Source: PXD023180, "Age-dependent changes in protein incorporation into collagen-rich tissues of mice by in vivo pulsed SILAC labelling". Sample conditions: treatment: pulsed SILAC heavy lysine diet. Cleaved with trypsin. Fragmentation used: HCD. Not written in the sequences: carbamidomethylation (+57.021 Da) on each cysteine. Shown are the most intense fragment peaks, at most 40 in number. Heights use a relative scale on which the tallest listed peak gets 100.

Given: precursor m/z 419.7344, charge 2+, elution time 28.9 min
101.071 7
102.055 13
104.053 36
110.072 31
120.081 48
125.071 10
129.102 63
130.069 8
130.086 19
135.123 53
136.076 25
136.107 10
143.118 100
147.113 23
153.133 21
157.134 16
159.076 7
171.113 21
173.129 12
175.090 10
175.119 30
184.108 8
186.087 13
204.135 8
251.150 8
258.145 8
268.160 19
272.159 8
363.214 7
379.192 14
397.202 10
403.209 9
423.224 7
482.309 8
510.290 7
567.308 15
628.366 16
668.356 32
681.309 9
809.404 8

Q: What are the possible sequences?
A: GITGIEDK[+6.0201]
Match confidence: 99%
Next best: n/a

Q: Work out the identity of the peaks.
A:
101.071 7 unassigned
102.055 13 immonium E
104.053 36 unassigned
110.072 31 unassigned
120.081 48 unassigned
125.071 10 unassigned
129.102 63 unassigned
130.069 8 unassigned
130.086 19 unassigned
135.123 53 y(1)-H2O
136.076 25 unassigned
136.107 10 y(1)-NH3
143.118 100 a(2)
147.113 23 unassigned
153.133 21 y(1)
157.134 16 unassigned
159.076 7 unassigned
171.113 21 b(2)
173.129 12 unassigned
175.090 10 unassigned
175.119 30 unassigned
184.108 8 unassigned
186.087 13 unassigned
204.135 8 unassigned
251.150 8 unassigned
258.145 8 unassigned
268.160 19 y(2)
272.159 8 b(3)
363.214 7 unassigned
379.192 14 y(3)-H2O
397.202 10 y(3)
403.209 9 unassigned
423.224 7 unassigned
482.309 8 unassigned
510.290 7 y(4)
567.308 15 y(5)
628.366 16 unassigned
668.356 32 y(6)
681.309 9 unassigned
809.404 8 unassigned

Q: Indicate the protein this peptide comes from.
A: Transketolase (Tkt, P40142), residues 247 to 254.

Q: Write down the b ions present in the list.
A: b2 and b3.